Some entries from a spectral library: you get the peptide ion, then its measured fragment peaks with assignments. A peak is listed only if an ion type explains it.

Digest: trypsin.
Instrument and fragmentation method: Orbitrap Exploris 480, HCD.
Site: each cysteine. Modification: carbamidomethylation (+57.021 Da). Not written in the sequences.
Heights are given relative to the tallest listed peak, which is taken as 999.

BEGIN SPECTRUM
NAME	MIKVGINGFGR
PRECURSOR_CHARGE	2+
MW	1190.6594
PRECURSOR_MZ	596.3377
[104.053 208] imm. M
[120.081 218] imm. F
[175.119 158] y1
[217.137 528] a2
[245.132 123] b2
[472.297 201] b4
[474.275 667] y9 2+
[530.817 86] y10 2+
[550.273 134] y5
[720.379 999] y7
[819.447 830] y8
[947.544 455] y9
END SPECTRUM
How sure: 0.99